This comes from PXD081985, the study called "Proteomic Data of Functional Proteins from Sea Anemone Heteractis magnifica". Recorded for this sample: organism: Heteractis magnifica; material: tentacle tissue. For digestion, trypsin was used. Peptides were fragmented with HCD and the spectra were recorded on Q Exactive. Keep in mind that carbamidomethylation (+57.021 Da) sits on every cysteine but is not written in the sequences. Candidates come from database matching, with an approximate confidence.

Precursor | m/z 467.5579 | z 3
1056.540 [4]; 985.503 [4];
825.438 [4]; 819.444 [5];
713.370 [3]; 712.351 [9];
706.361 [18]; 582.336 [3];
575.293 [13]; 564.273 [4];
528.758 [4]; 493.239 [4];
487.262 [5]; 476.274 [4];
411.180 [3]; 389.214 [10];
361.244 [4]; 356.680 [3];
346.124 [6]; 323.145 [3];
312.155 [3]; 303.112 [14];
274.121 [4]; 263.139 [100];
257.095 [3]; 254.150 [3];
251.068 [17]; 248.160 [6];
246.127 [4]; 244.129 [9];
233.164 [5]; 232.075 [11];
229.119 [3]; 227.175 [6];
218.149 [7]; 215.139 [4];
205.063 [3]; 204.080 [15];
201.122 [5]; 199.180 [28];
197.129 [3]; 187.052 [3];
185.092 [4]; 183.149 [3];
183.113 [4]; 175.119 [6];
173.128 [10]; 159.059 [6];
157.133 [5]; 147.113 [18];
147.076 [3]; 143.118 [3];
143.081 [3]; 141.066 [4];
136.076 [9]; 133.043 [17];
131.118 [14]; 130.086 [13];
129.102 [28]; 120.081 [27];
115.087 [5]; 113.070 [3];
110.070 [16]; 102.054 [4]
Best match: ICAACLHWGNAK, 99%
Monoisotopic mass: 1399.6489 Da
Matched intensity: 31%
Bond coverage: 9 of 11
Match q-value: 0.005
What each peak is: [(110.070, "H immonium"), (129.102, "y1-H2O"), (130.086, "y1-NH3"), (133.043, "C(cam) immonium"), (147.113, "y1"), (201.122, "y2-NH3"), (218.149, "y2"), (246.127, "a2"), (274.121, "b2"), (303.112, "int CAA"), (356.680, "y6++"), (389.214, "y4"), (411.180, "int CLH"), (493.239, "y8++"), (528.758, "y9++"), (564.273, "y10++"), (575.293, "y5"), (712.351, "y6"), (825.438, "y7")]